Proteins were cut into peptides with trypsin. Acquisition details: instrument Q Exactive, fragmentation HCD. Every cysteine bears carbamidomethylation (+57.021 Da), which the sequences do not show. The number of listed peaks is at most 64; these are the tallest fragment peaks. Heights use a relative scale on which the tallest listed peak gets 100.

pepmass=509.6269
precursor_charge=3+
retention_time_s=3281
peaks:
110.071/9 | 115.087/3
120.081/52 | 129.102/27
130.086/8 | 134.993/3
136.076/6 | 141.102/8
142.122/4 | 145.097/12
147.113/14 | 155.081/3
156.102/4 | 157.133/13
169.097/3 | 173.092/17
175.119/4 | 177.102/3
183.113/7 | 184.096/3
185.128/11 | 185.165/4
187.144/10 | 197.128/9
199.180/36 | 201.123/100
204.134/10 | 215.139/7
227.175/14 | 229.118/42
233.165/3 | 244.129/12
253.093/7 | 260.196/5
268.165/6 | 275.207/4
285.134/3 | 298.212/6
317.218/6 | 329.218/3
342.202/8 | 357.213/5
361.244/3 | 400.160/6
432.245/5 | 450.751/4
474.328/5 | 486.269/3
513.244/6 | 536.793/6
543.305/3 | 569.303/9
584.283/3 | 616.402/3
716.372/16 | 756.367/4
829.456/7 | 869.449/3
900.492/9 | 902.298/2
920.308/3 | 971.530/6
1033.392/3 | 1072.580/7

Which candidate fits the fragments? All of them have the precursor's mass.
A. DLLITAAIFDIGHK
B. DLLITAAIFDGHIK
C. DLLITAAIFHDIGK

DLLITAAIFHDIGK, listed as C. b and y ions matched in the spectrum: 12 for A, 13 for B and 15 for C.

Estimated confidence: 99%
Fragment assignments: 147.113 y1, 204.134 y2, 317.218 y3, 432.245 y4, 569.303 y5, 716.372 y6, 829.456 y7, 900.492 y8, 450.751 y8^2, 971.530 y9, 486.269 y9^2, 1072.580 y10, 536.793 y10^2, 229.118 b2, 342.202 b3, 129.102 y1-18, 130.086 y1-17, 201.123 a2, 145.097 int TA-28, 155.081 int TA-18, 157.133 int AI-28, 173.092 int TA, 185.128 int AI, 187.144 int IT-28, 197.128 int IT-18, 199.180 int LL-28, 215.139 int IT, 227.175 int LL, 244.129 int TAA, 253.093 int HD, 285.134 int FH, 357.213 int ITAA, 400.160 int FHD, 513.244 int IFHD, 110.071 H immonium, 120.081 F immonium